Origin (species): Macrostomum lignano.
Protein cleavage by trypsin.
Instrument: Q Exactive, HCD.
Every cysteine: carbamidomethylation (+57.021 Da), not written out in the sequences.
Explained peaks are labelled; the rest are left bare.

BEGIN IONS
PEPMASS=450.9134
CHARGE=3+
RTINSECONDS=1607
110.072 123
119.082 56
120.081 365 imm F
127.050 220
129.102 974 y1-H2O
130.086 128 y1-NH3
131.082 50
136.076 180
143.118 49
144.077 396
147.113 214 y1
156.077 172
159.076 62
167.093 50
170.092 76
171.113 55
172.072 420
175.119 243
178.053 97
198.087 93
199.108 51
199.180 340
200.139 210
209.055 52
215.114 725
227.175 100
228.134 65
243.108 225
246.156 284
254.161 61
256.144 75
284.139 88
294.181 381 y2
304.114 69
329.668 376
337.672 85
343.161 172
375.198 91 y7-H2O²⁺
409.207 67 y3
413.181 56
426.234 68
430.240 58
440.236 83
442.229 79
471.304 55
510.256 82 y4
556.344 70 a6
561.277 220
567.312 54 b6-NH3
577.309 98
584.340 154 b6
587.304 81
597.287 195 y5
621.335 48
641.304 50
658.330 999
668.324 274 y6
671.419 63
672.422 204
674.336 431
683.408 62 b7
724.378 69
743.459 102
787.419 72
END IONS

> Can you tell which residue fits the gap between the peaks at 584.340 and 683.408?
The gap is 99.068, which matches valine (V), residue mass 99.068.

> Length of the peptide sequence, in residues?
13 amino acid residues.

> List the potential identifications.
KLPTSGVASTDFK
ID confidence: 99%
Other possibilities: none

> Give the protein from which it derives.
Vitellogenin domain-containing protein (BOX15_Mlig024341g3, A0A267GF58), residues 351 to 363; number of other genes with the same peptide: 4.

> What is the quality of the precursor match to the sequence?
Calculated m/z 450.9136 implies an error of -0.5 ppm.